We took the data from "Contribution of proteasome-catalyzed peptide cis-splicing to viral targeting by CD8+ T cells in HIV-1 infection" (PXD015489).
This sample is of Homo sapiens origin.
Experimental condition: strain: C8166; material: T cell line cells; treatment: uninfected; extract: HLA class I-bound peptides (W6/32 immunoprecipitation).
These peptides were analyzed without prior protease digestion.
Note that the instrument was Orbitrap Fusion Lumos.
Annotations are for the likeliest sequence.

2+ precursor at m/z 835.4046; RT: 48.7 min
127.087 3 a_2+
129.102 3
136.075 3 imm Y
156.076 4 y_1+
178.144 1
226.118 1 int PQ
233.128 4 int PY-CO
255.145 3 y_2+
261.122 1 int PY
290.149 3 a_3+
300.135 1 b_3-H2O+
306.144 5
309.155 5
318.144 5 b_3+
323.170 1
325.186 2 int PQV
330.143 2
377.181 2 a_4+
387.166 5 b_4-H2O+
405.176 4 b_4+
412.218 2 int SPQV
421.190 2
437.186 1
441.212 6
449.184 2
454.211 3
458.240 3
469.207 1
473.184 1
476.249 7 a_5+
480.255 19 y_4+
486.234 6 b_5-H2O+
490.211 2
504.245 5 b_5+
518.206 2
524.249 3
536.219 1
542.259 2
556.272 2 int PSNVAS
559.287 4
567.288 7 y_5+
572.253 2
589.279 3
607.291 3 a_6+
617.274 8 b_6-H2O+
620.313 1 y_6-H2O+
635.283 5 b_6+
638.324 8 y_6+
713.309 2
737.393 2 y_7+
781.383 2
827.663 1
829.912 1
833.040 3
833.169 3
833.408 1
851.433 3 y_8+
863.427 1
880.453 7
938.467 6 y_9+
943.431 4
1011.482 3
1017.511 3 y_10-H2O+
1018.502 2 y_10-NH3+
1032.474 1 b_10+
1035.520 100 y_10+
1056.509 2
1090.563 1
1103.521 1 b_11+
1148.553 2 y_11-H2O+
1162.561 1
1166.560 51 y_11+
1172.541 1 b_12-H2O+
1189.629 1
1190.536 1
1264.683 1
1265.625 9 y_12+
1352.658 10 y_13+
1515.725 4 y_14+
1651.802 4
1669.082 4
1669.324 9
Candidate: GPYSVMPSNVASPQVH - 99%
Monoisotopic mass: 1668.7930 Da
Error: +1.0 ppm
Share of listed intensity explained: 74%
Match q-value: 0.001
Protein: Pericentriolar material 1 protein (PCM1, Q15154)
Position in protein: 1037-1052
Species: Homo sapiens
Residues the ladder does not order: G1-P2, P13-Q14